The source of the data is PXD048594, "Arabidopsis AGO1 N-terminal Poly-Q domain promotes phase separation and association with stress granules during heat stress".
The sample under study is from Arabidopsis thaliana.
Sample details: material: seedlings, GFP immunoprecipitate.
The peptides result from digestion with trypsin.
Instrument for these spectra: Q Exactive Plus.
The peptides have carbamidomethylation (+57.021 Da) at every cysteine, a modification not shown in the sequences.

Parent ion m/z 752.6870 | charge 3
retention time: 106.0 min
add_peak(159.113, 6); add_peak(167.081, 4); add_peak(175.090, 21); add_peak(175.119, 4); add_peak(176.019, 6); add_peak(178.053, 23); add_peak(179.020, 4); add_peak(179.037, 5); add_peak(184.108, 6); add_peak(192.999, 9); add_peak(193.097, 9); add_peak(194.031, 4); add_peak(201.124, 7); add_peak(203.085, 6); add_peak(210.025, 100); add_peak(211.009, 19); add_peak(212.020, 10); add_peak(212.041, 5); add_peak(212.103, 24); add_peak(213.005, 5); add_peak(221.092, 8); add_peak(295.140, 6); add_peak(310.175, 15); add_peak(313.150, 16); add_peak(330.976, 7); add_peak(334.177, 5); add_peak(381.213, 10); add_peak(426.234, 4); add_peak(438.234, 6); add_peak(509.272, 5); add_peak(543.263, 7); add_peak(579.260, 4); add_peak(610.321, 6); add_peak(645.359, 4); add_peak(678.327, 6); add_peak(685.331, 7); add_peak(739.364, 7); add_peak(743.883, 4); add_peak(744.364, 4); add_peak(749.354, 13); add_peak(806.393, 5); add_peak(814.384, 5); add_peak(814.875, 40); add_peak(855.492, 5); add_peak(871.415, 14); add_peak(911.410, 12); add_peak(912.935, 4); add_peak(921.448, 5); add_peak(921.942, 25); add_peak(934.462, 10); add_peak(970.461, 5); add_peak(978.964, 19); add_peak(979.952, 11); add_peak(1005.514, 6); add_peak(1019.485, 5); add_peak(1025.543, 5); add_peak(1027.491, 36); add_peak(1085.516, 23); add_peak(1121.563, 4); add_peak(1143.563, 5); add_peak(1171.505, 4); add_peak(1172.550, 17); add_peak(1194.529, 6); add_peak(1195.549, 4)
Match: AMPNTLMFRPADGN(deam)ETAGAYK
Reliability: confident
Not ruled out: none in contention
Elemental formula: C97H150N26O32S2; Calculated mass: 2255.0351 Da; Mass error: +1.8 ppm; Cleavages seen: 14 of 20; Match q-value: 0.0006; Neutral mass: 2255.039 Da
Fragment matches: 175.090: a2; 203.085: b2; 295.140: internal-PNT-H2O; 310.175: y2; 313.150: internal-PNT; 381.213: y3; 426.234: internal-PNTL; 438.234: y4; 509.272: y5; 610.321: y6; 685.331: y19 3+; 739.364: y7; 749.354: y14 2+; 814.875: y15 2+; 871.415: y16 2+; 911.410: y9; 912.935: y17-H2O 2+; 921.942: y17 2+; 978.964: y18 2+; 1027.491: y19 2+; 1194.529: y12